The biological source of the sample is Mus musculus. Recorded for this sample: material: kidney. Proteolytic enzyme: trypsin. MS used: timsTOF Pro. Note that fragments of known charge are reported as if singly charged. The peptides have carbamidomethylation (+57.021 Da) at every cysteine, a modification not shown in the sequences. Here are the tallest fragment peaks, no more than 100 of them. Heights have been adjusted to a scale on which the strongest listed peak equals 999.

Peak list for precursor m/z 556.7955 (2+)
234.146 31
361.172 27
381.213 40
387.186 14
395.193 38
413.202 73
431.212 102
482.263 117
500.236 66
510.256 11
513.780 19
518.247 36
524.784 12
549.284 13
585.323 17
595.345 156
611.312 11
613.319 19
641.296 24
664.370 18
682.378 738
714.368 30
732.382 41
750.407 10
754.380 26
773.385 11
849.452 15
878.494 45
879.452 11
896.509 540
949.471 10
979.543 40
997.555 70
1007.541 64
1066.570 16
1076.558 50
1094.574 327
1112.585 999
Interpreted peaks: y2 (234.146); y3 (381.213); b3-H2O (413.202); b3 (431.212); y4 (482.263); b4-H2O (500.236); b4 (518.247); y5 (595.345); b5-H2O (613.319); y6-H2O (664.370); y6 (682.378); b6-H2O (714.368); b6 (732.382); y7-H2O (878.494); b7 (879.452); y7 (896.509); y8-H2O (979.543); y8 (997.555); precursor (1112.585)
Hits:
1. DTK(hib)SITFSK, probable
Precursor mass error: +0.3 ppm
Share of listed intensity explained: 82%
Cleavages seen: 7 of 8
Organism: Mus musculus
Precursor neutral mass: 1111.576 Da
Order not fixed by the main ion series: S8-K9